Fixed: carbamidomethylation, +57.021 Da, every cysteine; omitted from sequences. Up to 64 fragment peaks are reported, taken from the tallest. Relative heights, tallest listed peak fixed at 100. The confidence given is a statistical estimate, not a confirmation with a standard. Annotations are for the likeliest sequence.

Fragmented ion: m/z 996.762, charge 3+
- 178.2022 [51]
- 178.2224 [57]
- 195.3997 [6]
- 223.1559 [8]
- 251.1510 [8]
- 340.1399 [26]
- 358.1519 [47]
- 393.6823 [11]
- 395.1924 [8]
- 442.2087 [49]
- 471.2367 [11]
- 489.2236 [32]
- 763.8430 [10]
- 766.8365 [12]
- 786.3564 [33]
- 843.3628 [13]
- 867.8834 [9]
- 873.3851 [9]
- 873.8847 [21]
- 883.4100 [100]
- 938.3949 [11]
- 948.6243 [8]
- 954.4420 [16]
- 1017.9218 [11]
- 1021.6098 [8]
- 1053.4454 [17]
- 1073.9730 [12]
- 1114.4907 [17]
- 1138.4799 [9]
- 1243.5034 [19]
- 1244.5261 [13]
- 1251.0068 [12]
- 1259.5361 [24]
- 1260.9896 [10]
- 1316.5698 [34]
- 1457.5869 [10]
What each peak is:
- internal HL-28, 223.1559
- internal HL, 251.1510
- b3-18, 340.1399
- b3, 358.1519
- y7^2, 393.6823
- internal PPAE, 395.1924
- y8^2, 442.2087
- b4, 471.2367
- y4, 489.2236
- y7, 786.3564
- b7, 843.3628
- b15^2, 873.3851
- y8, 883.4100
- y9, 954.4420
- b17^2, 1017.9218
- b18^2, 1053.4454
- y10, 1114.4907
- y11, 1243.5034
- y22-17^2, 1251.0068
- y22^2, 1259.5361
Possible identities:
* GYHLNEEGTRCVDVDECAPPAEPCGR	90%
Formula: C121H186N38O45S3
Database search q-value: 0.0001
Protein match: Fibulin-1 (FBLN1, F6PLV7)

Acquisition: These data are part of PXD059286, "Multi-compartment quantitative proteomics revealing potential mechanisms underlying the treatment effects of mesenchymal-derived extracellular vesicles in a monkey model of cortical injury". organism=Macaca mulatta. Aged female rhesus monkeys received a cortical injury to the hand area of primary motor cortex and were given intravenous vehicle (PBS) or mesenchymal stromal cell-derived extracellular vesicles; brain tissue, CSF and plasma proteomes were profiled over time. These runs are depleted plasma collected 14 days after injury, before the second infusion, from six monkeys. Sample conditions: material: depleted plasma; health: cortical injury of primary motor cortex; time: 14 days after injury (before second infusion). Cleaved with trypsin. The peptide ions were fragmented by HCD; the mass spectrometer was Orbitrap Fusion Lumos.